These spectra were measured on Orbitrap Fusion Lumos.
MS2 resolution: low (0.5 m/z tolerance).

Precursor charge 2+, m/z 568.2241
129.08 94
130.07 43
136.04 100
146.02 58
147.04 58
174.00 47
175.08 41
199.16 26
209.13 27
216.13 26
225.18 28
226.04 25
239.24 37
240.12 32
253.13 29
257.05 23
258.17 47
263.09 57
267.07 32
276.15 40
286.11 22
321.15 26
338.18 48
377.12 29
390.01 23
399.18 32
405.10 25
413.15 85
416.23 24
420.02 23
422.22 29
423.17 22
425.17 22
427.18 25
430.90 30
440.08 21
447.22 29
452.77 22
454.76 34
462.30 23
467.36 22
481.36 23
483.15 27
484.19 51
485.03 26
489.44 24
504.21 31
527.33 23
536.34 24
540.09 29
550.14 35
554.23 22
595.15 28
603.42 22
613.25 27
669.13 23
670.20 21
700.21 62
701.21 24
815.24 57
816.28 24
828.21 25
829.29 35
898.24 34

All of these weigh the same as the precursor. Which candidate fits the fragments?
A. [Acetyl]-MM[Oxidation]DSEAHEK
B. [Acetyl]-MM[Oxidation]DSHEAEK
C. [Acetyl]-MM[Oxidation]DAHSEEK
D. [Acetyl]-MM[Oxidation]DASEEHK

Chosen: A ([Acetyl]-MM[Oxidation]DSEAHEK).

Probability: 95%
Explained peaks:
129.08 → y1-H2O
146.02 → a1
147.04 → y1
174.00 → b1
276.15 → y2
321.15 → b2
413.15 → y3
484.19 → y4
613.25 → y5
700.21 → y6
701.21 → y6 isotope
815.24 → y7
816.28 → y7 isotope